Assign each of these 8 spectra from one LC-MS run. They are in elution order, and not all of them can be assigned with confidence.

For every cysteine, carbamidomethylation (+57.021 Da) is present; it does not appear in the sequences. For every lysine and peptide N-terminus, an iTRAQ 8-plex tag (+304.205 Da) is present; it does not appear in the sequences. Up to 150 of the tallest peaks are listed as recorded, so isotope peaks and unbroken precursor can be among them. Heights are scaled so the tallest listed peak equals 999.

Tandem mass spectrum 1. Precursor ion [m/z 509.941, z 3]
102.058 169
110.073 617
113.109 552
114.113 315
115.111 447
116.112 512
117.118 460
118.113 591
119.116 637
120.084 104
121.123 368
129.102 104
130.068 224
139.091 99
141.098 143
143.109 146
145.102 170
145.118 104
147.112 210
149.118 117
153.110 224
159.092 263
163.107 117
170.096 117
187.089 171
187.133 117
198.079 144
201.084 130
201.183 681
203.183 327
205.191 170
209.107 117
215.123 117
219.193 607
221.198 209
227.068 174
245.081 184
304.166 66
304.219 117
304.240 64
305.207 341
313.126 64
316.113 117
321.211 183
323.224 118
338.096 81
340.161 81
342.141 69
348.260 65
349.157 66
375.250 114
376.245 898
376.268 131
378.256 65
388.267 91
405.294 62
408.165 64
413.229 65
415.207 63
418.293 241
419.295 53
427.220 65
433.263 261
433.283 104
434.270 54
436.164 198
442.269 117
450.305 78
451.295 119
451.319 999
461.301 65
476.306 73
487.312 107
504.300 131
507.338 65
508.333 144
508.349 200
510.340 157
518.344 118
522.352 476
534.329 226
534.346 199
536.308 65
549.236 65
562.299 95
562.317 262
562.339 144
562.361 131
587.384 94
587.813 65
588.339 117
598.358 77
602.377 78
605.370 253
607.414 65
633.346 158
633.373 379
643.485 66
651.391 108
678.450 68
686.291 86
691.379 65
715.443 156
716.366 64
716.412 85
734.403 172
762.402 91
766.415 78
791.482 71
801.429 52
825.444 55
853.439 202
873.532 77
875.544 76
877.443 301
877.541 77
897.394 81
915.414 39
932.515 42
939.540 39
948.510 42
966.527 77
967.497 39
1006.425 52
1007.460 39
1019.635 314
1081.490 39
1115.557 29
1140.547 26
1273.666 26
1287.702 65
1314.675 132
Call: AWAEDEAK, highly likely
Bonds covered: 7 of 7
Matched peaks: 113.109 [reporter ion], 114.113 [reporter ion], 115.111 [reporter ion], 116.112 [reporter ion], 117.118 [reporter ion], 118.113 [reporter ion], 119.116 [reporter ion], 159.092 [Imm-W], 316.113 [int(AED)], 348.260 [a1], 376.245 [b1], 451.319 [y1], 522.352 [y2], 534.329 [a2], 562.339 [b2], 605.370 [a3], 633.373 [b3], 651.391 [y3], 762.402 [b4], 766.415 [y4], 877.443 [b5]

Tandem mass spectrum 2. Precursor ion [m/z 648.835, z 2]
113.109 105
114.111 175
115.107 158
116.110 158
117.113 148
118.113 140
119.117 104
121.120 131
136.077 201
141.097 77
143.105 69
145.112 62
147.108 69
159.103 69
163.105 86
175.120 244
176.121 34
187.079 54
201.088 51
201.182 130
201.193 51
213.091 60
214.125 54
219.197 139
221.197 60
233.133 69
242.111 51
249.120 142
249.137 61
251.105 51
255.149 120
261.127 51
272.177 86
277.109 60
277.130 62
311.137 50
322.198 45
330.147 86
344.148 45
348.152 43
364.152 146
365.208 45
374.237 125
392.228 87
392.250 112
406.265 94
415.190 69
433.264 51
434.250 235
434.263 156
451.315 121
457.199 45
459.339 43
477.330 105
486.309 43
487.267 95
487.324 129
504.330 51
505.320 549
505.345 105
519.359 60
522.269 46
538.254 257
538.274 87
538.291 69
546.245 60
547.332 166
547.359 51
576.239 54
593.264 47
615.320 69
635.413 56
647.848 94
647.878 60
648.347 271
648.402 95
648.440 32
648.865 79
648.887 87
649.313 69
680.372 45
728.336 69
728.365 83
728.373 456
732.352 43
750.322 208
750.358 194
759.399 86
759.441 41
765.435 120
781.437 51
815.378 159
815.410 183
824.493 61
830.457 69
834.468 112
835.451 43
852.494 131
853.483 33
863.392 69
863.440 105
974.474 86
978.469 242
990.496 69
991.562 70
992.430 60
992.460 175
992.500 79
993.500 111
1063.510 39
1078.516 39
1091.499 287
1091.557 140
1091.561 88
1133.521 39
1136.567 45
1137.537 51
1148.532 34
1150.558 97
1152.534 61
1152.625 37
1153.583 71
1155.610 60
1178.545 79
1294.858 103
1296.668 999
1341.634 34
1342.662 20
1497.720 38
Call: EIPDAYER, about even
Matched peaks: 113.109 [reporter ion], 114.111 [reporter ion], 115.107 [reporter ion], 116.110 [reporter ion], 117.113 [reporter ion], 118.113 [reporter ion], 119.117 [reporter ion], 121.120 [reporter ion], 136.077 [Imm-Y], 175.120 [y1], 406.265 [a1], 434.250 [b1], 538.254 [y4], 547.332 [b2], 750.322 [y6], 759.399 [b4], 830.457 [b5], 863.440 [y7], 993.500 [b6]

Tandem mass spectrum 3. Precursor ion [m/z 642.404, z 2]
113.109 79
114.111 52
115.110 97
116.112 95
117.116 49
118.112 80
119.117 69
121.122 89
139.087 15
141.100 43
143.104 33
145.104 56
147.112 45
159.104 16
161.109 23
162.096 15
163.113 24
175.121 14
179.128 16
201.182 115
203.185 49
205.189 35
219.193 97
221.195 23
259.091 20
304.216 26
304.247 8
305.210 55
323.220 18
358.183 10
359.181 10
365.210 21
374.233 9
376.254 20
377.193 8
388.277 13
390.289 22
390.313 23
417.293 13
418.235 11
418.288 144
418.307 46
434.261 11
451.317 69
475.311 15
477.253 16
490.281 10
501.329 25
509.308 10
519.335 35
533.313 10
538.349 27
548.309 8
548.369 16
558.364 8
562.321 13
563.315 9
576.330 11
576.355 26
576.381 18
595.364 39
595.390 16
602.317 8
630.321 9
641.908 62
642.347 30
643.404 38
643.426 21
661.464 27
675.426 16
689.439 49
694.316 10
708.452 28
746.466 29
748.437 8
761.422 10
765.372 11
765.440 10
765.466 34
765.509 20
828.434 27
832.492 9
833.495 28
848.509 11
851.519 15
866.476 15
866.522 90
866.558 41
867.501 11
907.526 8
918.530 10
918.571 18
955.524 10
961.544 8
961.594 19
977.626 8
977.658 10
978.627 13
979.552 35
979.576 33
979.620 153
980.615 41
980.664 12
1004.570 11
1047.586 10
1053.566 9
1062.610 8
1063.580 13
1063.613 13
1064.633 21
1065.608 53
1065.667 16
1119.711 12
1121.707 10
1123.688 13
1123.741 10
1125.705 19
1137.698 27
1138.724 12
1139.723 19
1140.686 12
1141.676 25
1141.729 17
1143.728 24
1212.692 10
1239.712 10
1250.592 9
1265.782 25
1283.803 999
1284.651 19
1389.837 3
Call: ITGLGSK, highly likely
Bonds covered: 6 of 6
Matched peaks: 113.109 [reporter ion], 114.111 [reporter ion], 115.110 [reporter ion], 116.112 [reporter ion], 117.116 [reporter ion], 118.112 [reporter ion], 119.117 [reporter ion], 121.122 [reporter ion], 305.210 [intact tag], 374.233 [y5-H2O++], 418.288 [b1], 451.317 [y1], 501.329 [b2-H2O], 519.335 [b2], 538.349 [y2], 548.369 [a3], 576.355 [b3], 595.364 [y3], 689.439 [b4], 708.452 [y4], 746.466 [b5], 748.437 [y5-NH3], 765.466 [y5], 833.495 [b6], 848.509 [y6-H2O], 866.522 [y6], 1283.803 [precursor]

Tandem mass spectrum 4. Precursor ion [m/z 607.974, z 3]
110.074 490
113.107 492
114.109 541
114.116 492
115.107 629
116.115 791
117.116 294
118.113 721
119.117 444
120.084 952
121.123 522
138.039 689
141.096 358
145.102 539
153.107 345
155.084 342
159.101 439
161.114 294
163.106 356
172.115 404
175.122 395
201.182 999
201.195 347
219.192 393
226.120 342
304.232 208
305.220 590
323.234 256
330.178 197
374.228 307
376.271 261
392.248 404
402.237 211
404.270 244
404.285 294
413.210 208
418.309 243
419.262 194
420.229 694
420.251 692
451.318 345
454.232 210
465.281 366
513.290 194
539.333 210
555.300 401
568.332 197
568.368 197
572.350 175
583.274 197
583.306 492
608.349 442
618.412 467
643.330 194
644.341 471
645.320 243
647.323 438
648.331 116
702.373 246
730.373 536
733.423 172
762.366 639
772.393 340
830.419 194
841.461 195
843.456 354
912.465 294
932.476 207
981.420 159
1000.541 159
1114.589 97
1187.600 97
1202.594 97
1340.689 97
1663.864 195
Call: unidentified

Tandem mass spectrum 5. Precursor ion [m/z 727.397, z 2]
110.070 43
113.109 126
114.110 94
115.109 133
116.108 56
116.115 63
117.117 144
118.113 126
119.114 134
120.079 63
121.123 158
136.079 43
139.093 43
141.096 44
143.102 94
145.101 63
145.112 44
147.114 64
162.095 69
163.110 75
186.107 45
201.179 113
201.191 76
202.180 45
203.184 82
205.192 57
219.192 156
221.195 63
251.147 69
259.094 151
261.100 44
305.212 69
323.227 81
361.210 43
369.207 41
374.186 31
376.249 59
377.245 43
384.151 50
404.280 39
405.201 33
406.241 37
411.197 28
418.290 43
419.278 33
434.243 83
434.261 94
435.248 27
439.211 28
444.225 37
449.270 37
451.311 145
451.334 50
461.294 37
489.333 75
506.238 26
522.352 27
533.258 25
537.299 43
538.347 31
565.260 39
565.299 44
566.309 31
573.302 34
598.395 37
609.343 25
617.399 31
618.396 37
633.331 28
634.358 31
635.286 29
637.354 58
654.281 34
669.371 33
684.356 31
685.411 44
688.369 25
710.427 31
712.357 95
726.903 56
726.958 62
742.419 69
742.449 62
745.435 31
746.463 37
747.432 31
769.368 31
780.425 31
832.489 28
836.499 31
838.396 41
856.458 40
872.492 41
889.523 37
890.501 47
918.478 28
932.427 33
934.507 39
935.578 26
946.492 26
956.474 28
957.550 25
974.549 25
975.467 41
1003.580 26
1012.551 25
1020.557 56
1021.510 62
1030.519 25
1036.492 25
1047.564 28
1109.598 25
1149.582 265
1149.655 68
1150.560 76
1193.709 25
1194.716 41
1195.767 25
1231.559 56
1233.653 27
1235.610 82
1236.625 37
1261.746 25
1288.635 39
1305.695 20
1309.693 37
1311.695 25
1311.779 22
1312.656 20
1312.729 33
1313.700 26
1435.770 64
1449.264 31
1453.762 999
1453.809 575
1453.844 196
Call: EMFGSFK, more likely than not
Matched peaks: 113.109 [reporter ion], 114.110 [reporter ion], 115.109 [reporter ion], 116.108 [reporter ion], 116.115 [reporter ion], 117.117 [reporter ion], 118.113 [reporter ion], 119.114 [reporter ion], 121.123 [reporter ion], 434.261 [b1], 451.311 [y1], 537.299 [a2], 565.299 [b2], 598.395 [y2], 684.356 [a3], 685.411 [y3], 712.357 [b3], 742.449 [y4], 838.396 [b5-H2O], 872.492 [y5-NH3], 889.523 [y5], 1020.557 [y6], 1453.809 [precursor]

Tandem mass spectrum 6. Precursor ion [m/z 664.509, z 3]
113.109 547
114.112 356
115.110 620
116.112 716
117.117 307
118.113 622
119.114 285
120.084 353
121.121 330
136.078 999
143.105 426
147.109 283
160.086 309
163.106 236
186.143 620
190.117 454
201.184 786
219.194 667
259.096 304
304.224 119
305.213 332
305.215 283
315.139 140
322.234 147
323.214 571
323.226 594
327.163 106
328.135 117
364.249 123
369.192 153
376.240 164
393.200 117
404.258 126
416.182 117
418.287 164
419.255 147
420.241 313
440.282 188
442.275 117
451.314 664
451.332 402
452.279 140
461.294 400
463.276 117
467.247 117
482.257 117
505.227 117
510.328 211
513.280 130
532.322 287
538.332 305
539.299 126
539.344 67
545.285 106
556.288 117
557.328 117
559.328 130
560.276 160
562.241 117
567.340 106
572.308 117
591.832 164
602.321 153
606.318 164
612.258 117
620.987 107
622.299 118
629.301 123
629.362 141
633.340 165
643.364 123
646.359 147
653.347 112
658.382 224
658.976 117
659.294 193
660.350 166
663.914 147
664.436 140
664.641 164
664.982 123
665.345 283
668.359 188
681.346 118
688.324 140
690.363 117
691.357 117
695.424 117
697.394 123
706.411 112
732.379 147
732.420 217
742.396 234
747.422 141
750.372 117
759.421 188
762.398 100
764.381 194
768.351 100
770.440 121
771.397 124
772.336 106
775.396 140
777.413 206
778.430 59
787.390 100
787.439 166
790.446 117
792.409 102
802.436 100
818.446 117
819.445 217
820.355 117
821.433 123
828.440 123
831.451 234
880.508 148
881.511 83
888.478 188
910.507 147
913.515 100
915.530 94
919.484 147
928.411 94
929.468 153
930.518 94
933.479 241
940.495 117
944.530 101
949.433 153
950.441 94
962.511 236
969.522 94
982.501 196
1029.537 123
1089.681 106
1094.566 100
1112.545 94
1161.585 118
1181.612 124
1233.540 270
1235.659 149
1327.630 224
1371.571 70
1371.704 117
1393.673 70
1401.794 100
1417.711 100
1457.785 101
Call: not identified

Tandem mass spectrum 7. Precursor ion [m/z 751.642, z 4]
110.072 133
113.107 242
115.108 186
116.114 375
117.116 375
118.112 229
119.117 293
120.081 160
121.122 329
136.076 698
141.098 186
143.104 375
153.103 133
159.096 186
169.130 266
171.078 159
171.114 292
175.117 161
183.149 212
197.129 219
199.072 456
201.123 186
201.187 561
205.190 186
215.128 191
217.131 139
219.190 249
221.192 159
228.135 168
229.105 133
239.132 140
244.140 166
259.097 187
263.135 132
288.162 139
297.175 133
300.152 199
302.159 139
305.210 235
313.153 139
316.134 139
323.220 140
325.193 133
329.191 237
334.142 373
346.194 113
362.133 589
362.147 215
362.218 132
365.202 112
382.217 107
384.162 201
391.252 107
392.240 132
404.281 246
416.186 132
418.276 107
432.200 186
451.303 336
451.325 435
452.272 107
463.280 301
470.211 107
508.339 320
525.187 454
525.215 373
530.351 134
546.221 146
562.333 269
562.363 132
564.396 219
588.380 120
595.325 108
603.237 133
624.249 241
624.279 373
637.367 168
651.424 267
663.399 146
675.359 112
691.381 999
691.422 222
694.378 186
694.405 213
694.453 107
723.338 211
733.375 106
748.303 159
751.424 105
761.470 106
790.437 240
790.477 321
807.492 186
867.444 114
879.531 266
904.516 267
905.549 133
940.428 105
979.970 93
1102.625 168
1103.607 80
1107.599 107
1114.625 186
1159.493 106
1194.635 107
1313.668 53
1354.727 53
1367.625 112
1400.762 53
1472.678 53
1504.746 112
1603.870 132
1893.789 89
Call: SAVEVPVQGPFGEDYSASPMSLK, highly likely
Bonds covered: 9 of 22
Matched peaks: 113.107 [reporter ion], 115.108 [reporter ion], 116.114 [reporter ion], 117.116 [reporter ion], 118.112 [reporter ion], 119.117 [reporter ion], 121.122 [reporter ion], 136.076 [Imm-Y], 305.210 [intact tag], 392.240 [b1], 451.325 [y1], 463.280 [b2], 564.396 [y2], 651.424 [y3], 691.381 [b4], 790.477 [b5], 879.531 [y5], 1107.599 [y8-NH3], 1114.625 [b8]

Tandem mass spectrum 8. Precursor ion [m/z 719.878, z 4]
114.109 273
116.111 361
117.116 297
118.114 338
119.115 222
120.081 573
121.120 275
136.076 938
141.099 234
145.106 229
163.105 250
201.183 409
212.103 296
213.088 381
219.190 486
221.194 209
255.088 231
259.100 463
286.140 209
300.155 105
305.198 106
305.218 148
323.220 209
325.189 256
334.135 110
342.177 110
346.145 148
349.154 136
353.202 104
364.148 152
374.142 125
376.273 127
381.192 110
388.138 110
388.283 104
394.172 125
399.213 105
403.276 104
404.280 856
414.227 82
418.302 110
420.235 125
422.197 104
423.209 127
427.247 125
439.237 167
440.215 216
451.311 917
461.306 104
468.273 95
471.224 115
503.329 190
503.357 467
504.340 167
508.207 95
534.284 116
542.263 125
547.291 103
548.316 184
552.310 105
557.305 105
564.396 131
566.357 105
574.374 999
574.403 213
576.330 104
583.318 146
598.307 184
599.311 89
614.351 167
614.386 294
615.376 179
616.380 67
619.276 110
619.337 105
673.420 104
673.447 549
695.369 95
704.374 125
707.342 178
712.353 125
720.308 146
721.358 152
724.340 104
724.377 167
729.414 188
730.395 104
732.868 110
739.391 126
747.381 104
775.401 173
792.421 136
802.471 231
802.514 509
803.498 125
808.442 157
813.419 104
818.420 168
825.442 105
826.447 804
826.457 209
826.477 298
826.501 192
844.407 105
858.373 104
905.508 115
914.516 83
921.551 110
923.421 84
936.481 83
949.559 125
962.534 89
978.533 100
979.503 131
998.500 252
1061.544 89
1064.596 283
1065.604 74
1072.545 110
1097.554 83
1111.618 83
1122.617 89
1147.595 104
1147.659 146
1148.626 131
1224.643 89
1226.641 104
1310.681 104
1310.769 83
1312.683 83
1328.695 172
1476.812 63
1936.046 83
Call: unknown

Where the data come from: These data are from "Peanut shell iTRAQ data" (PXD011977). Sample from Arachis hypogaea. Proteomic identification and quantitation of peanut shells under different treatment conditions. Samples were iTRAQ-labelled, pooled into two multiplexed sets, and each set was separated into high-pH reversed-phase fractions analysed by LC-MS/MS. Sample details: run type: fraction series; material: shell; extract: high-pH reversed-phase peptide fraction; itraq channels: mixed treatment conditions. Peptides were generated by digestion with trypsin. Data were collected on TripleTOF 5600.